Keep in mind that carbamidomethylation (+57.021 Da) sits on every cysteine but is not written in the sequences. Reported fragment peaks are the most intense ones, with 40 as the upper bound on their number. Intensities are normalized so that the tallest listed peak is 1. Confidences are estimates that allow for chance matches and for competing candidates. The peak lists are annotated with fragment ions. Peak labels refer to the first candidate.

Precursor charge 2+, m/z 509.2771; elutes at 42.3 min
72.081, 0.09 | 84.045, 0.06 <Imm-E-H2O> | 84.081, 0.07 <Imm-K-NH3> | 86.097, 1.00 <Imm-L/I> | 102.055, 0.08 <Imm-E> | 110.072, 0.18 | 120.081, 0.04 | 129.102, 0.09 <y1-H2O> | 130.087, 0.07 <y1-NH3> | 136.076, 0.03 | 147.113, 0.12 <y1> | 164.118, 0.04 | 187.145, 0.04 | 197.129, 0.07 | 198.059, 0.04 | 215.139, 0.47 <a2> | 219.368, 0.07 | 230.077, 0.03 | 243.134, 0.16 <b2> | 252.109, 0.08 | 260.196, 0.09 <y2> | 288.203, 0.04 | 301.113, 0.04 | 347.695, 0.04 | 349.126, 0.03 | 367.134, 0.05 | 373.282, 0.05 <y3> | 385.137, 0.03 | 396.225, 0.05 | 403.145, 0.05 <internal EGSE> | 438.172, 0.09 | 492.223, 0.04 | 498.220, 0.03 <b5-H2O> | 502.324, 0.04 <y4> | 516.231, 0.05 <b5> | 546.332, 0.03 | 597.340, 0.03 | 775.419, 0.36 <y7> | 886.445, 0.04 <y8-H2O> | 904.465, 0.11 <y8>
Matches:
  LEGSEELLK [confident, 99%]
Modified residues: none | Precursor error: +0.6 ppm | Intensity explained: 72% | Bond coverage: 6 of 8 | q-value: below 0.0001 | Protein match: LD24471p (LD24471, O77477) | Residues: 268-276 | Taxon: Drosophila melanogaster | Precursor neutral mass: 1016.540 Da | Residues the ladder does not order: G3-E5

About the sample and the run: Sample from Drosophila melanogaster. Sample details: material: flight muscle. Enzyme used for proteolysis: trypsin. Spectra were recorded on Q Exactive HF using HCD fragmentation.